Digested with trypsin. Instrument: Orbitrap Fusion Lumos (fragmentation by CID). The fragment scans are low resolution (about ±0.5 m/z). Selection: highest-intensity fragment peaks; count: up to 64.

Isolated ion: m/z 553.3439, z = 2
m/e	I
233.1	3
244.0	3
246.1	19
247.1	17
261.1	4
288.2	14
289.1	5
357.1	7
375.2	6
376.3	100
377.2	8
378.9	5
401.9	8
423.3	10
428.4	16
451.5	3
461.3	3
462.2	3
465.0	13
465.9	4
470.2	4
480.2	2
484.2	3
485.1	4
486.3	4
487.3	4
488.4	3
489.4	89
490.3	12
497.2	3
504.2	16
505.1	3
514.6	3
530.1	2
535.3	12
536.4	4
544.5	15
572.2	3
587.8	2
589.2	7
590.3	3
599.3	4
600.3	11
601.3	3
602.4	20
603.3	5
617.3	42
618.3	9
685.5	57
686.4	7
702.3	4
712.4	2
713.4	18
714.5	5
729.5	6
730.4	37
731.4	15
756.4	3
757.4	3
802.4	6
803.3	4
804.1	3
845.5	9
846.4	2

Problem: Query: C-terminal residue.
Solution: Lysine, symbol K.

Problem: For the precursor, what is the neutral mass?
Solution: Taking the proton mass 1.00728 off the m/z and then multiplying by 2 gives 1104.673 Da.

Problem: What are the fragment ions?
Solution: y1 at 376.3; y2 at 489.4; y3 at 602.4; y5 at 845.5; y5^2 at 423.3; b2 at 261.1; b3 at 375.2; b4 at 504.2; b5 at 617.3; b6 at 730.4; b3-18 at 357.1; b5-18 at 599.3; b5-17 at 600.3; b6-18 at 712.4; b6-17 at 713.4; a2 at 233.1; a6 at 702.3; p-18^2 at 544.5; y1 iso1 at 377.2; y2 iso1 at 490.3; b4 iso1 at 505.1; b5-17 iso1 at 601.3; y3 iso1 at 603.3; b5 iso1 at 618.3; y5 iso1 at 846.4

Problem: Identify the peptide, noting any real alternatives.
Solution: FLNELIK(tmt) (98%)